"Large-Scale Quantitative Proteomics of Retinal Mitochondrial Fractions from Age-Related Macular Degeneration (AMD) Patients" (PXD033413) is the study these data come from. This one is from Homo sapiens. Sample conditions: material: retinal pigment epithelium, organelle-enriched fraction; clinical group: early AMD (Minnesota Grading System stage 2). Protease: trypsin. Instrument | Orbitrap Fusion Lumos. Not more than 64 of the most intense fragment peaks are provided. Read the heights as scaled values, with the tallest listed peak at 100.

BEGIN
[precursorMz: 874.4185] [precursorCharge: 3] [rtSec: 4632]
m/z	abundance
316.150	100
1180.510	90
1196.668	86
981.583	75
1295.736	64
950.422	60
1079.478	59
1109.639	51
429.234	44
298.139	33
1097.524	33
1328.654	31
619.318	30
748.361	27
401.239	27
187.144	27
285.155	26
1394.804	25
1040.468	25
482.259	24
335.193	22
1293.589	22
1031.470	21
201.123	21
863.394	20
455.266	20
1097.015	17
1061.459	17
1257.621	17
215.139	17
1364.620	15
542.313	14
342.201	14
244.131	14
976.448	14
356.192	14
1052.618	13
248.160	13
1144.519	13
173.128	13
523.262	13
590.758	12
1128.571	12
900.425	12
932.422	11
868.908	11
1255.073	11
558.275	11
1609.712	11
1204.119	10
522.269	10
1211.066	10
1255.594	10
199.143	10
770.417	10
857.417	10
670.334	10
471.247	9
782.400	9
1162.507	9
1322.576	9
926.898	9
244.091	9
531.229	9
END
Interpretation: LSDLLEVDKDEALTESDEHFSTK
Certainty: confident
Also possible: none found
Theoretical neutral mass: 2620.2392 Da | Mass error: -2.1 ppm | Matched intensity: 59% | From protein: Trafficking protein particle complex subunit 10 (TRAPPC10, P48553) | Species: Homo sapiens | Precursor neutral mass: 2620.234 Da | Order not shown by the fragments: L1-S2, E6-D8, K9-D10, T14-E15, T22-K23
Ion assignments: y2 (248.160), y3 (335.193), y4 (482.259), y5 (619.318), y6 (748.361), y7 (863.394), y8 (950.422), y10 (1180.510), y10++ (590.758), y11 (1293.589), y12 (1364.620), y15++ (868.908), y18++ (1040.468), y19++ (1097.015), y21++ (1211.066), b2 (201.123), b3 (316.150), b4 (429.234), b5 (542.313), b10 (1128.571), b11 (1257.621), b12 (1328.654), y8-H2O (932.422), y9-H2O (1061.459), y9-H2O++ (531.229), y10-H2O (1162.507), y18-H2O++ (1031.470), b3-H2O (298.139), a2 (173.128), a4 (401.239), LT-CO internal (187.144), LT internal (215.139), DK internal (244.131), DLL internal (342.201), DLLE internal (471.247), y19++ isotope (1097.524)